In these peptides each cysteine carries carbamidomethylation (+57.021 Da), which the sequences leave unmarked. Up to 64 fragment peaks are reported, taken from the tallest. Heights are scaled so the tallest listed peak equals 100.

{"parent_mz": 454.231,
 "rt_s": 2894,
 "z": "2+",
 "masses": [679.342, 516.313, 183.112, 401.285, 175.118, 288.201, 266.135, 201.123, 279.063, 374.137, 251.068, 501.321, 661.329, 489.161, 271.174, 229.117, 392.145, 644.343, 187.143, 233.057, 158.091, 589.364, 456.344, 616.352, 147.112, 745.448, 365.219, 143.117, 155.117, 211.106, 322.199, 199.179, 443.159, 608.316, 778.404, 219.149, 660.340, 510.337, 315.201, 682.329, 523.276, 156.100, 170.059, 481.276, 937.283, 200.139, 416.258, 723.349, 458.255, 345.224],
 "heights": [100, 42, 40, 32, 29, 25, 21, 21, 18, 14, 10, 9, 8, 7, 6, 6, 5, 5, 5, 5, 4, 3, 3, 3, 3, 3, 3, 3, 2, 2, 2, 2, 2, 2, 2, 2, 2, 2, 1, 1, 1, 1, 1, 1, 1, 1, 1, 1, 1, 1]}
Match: EVM(diox)DLLR [probable]
Intensity explained: 71%
Cleavages seen: 6 of 6
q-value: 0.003
Source protein: Laminin subunit gamma-1 (LAMC1, P11047)
Taxon: Homo sapiens
Observed mass: 906.447 Da
Residues whose order the peaks leave open: none
Fragment assignments: y1+ 175.118, y2+ 288.201, y3+ 401.285, y4+ 516.313, y5+ 679.342, y6+ 778.404, b2+ 229.117, b3+ 392.145, y1-NH3+ 158.091, y2-NH3+ 271.174, y5-H2O+ 661.329, b2-H2O+ 211.106, b3-H2O+ 374.137, b4-H2O+ 489.161, a2+ 201.123, internal M(diox)D-CO 251.068, internal M(diox)D 279.063

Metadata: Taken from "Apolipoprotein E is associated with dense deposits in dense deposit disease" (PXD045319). Source organism: Homo sapiens. Conditions of this sample: material: laser-microdissected glomeruli (FFPE kidney biopsy); clinical group: dense deposit disease. Protease used: trypsin.